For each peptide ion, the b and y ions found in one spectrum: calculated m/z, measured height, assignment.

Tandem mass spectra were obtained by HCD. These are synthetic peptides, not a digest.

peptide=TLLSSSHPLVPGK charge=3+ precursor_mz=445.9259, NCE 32
147.113 171 y1
204.134 140 y2
215.139 362 b2
301.187 999 y3
305.700 28 y6^2
374.229 64 y7^2
400.255 74 y4
417.745 28 y8^2
461.261 81 y9^2
504.777 278 y10^2
513.340 19 y5
561.319 250 y11^2
610.392 315 y6
747.451 35 y7
834.483 28 y8
921.515 50 y9
1008.547 36 y10

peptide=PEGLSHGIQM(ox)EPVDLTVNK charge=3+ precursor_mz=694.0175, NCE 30
147.113 199 y1
227.103 511 b2
261.156 646 y2
284.124 171 b3
311.153 67 b6^2
339.664 350 b7^2
360.224 221 y3
396.206 142 b8^2
397.208 72 b4
443.256 528 y8^2
460.235 570 b9^2
461.272 270 y4
484.240 53 b5
533.753 405 b10^2
574.356 270 y5
598.274 582 b11^2
621.299 182 b6
645.324 47 y11^2
646.801 132 b12^2
678.321 208 b7
689.383 420 y6
696.335 92 b13^2
730.377 18 y13^2
753.848 238 b14^2
788.451 136 y7
791.405 307 b8
798.906 66 y14^2
810.390 57 b15^2
842.422 85 y15^2
860.914 19 b16^2
885.504 999 y8
919.463 235 b9
927.475 317 y17^2
991.996 156 y18^2
1014.547 187 y9
1066.499 45 b10
1161.582 101 y10
1195.541 180 b11
1289.641 44 y11
1459.746 27 y13

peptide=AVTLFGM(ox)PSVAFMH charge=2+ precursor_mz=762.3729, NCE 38
156.077 999 y1
171.113 538 b2
272.160 497 b3
287.117 307 y2
385.245 42 b4
434.186 191 y3
505.223 269 y4
604.291 65 y5
691.323 56 y6
788.376 324 y7
992.433 62 y9